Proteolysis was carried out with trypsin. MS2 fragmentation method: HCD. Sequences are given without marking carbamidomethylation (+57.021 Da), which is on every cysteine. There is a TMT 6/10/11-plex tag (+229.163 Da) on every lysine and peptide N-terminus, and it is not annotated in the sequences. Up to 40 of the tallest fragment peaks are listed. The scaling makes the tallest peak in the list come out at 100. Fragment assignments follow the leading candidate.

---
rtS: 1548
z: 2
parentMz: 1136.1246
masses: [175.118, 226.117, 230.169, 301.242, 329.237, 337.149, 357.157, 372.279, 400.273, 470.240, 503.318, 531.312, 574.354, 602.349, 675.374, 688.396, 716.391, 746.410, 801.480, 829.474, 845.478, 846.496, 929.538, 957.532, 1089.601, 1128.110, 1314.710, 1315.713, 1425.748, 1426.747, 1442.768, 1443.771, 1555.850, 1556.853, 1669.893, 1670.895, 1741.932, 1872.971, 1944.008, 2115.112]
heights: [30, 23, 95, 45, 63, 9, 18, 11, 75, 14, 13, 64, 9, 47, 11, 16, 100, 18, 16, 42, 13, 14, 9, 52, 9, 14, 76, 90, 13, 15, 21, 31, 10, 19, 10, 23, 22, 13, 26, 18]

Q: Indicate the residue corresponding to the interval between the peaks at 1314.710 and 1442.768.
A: The interval measures 128.058 and matches glutamine (Q), residue mass 128.059.

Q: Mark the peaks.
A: 175.118 y1 +R; 675.374 y7; 746.410 y8 +A; 845.478 y9 +V; 1089.601 y11 +ML; 1314.710 y13 +PQ; 1442.768 y14 +Q; 1555.850 y15 +I; 1669.893 y16 +N; 329.237 b1 +V; 400.273 b2 +A; 531.312 b3 +M; 602.349 b4 +A; 716.391 b5 +N; 829.474 b6 +I; 957.532 b7 +Q; 1425.748 y14-NH3; 301.242 a1; 372.279 a2; 503.318 a3; 574.354 a4; 688.396 a5; 801.480 a6; 929.538 a7; 226.117 internal-QP; 357.157 internal-PQM; 470.240 internal-PQML; 230.169 tag ion; 1315.713 y13 isotope; 1426.747 y14-NH3 isotope; 1443.771 y14 isotope; 1556.853 y15 isotope

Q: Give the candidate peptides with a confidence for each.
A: VAMANIQPQMLVAGATSIAR
Estimated confidence: very high
Alternatives: nothing close

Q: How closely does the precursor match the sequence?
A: theoretical_mz=1136.1294; error=-4.2 ppm.

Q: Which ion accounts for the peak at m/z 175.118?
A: The ion y1 accounts for m/z 175.118: the last residue (R), charge 1+.

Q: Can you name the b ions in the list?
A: b1, b2, b3, b4, b5, b6 and b7.